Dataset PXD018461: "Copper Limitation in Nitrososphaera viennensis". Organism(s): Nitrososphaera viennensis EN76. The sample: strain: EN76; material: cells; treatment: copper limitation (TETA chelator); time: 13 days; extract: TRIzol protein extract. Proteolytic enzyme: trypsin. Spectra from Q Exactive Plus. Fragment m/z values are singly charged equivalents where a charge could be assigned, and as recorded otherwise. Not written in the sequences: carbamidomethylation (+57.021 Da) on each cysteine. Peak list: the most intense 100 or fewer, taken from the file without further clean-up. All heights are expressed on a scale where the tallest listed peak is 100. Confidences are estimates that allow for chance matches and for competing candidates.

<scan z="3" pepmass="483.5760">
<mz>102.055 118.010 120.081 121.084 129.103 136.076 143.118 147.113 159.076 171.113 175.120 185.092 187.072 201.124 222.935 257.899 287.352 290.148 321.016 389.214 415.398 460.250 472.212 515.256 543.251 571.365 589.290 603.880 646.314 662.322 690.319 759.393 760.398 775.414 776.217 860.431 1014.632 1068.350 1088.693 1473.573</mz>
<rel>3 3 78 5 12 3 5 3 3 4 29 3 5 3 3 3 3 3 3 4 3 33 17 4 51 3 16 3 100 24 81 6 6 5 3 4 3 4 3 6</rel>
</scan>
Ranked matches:
- RDAEAFLGEAVDR - 0.99
Theoretical neutral mass: 1447.7056 Da
Precursor error: +0.4 ppm
Matched intensity: 86%
Organism: Nitrososphaera viennensis
Measured neutral mass: 1447.706 Da
Annotated peaks:
175.12	y1+
290.15	y2+
389.21	y3+
460.25	y4+
589.29	y5+
646.31	y6+
759.39	y7+
472.21	b4+
543.25	b5+
690.32	b6+
860.43	b8+
515.26	a5+
662.32	a6+
143.12	internal-LG-CO
159.08	internal-DA-CO
171.11	internal-LG
187.07	internal-DA
102.06	E immonium
120.08	F immonium
121.08	F immonium iso1